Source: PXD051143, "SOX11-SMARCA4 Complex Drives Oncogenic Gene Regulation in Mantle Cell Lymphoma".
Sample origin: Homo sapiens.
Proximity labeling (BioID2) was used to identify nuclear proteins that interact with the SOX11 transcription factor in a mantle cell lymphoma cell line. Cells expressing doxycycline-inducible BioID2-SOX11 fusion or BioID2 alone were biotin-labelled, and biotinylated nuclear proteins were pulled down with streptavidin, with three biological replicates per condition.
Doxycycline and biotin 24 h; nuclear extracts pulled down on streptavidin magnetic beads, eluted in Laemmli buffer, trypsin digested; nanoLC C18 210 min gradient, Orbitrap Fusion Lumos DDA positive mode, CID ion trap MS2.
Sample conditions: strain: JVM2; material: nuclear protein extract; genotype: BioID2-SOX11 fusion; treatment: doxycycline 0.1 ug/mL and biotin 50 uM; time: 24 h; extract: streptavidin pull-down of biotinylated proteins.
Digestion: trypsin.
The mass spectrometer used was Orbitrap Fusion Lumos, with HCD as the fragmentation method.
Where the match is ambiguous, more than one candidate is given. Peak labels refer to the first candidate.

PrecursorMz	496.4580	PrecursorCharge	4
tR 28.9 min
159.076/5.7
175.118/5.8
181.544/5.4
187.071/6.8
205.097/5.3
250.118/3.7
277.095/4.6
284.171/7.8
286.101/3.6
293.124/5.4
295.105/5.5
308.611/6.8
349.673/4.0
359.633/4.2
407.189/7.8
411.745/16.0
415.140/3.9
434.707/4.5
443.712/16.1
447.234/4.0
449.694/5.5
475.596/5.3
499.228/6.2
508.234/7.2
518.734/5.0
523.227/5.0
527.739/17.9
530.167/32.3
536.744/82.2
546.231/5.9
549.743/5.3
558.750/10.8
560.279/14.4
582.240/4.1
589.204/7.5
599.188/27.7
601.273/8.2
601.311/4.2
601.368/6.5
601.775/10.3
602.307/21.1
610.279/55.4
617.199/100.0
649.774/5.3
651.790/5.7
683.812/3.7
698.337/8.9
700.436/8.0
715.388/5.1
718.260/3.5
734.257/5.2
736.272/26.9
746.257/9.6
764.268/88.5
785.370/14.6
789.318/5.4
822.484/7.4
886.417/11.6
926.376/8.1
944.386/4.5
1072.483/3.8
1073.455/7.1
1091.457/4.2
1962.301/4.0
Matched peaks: 175.118 = y1 | 1091.457 = y9 | 546.231 = y9++ | 610.279 = y10++ | 407.189 = y10+++ | 764.268 = b5 | 1073.455 = y9-H2O | 601.273 = y10-H2O++ | 746.257 = b5-H2O | 601.775 = y10-H2O++ isotope
Peptide: M[Oxidation]EWWDKSEESEEEPR
Chance of being right: 0.55
Observed mass: 1981.803 Da